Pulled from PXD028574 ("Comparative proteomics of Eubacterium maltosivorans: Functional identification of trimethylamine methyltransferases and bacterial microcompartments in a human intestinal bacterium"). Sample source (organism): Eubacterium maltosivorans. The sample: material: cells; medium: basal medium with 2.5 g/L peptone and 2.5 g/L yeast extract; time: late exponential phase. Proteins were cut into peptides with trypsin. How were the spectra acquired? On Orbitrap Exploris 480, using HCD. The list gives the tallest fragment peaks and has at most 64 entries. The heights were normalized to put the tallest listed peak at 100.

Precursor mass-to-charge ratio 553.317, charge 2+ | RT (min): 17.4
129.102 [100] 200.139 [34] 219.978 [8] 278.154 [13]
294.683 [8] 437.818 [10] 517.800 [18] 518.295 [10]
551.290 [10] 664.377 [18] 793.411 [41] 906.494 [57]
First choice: AKIELSSVMK
Certainty: 99%
Mods: none; Formula: C48H88N12O15S; Matched intensity: 89%; Bond coverage: 6 of 9; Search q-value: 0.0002; From protein: Chaperone protein DnaK (dnaK, A0A4P9CEY8); Protein's organism: Eubacterium maltosivorans; Stretches of unproven order: S6-V8, M9-K10
Interpreted peaks:
129.102 [100] [y1-H2O] 200.139 [34] [b2] 219.978 [8] [unknown] 278.154 [13] [y2]
294.683 [8] [unknown] 437.818 [10] [unknown] 517.800 [18] [y9++] 518.295 [10] [unknown]
551.290 [10] [y5] 664.377 [18] [y6] 793.411 [41] [y7] 906.494 [57] [y8]